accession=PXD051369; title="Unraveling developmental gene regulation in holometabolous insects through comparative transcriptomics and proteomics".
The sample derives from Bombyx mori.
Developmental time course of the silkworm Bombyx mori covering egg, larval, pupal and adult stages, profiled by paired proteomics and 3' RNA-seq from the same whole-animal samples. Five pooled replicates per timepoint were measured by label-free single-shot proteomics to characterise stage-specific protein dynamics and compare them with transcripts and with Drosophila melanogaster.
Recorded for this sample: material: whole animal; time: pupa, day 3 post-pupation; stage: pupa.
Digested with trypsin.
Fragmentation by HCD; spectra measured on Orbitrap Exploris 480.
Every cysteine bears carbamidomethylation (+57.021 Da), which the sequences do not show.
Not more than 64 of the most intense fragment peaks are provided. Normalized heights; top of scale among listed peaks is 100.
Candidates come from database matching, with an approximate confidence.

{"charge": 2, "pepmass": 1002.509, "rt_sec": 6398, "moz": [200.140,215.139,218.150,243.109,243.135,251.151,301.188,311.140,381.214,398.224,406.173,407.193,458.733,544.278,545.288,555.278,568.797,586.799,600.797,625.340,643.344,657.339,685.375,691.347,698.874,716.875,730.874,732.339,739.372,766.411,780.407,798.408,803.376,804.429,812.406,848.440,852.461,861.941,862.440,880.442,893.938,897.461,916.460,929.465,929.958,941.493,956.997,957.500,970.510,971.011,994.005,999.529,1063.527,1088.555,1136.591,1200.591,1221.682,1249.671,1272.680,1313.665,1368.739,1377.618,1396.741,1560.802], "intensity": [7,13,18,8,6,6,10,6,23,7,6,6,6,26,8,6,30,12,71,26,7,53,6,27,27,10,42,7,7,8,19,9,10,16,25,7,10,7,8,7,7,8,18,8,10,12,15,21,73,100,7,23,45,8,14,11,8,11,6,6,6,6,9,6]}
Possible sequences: {"M[Oxidation]RDEAIALFHLFYYAK": 0.99}
Formula: C95H138N22O24S
Calculated mass: 2002.9975 Da
Explained intensity: 69%
Backbone bonds with an ion: 9 of 15
What each peak is: 218.150 [y2], 381.214 [y3], 544.278 [y4], 691.347 [y5], 804.429 [y6], 941.493 [y7], 1088.555 [y8], 1272.680 [y10], 732.339 [b6], 803.376 [b7], 916.460 [b8], 458.733 [b8²⁺], 1063.527 [b9], 1200.591 [b10], 600.797 [b10²⁺], 1313.665 [b11], 657.339 [b11²⁺], 730.874 [b12²⁺], 812.406 [b13²⁺], 893.938 [b14²⁺], 200.140 [y2-H2O], 1368.739 [y11-NH3], 739.372 [b7-CH4SO], 852.461 [b8-CH4SO], 999.529 [b9-CH4SO], 1136.591 [b10-CH4SO], 1249.671 [b11-CH4SO], 1396.741 [b12-CH4SO], 970.510 [p-CH4SO²⁺], 994.005 [p-NH3²⁺], 251.151 [HL internal], 311.140 [FY internal], 545.288 [FHLF internal], 971.011 [p-CH4SO²⁺ iso1]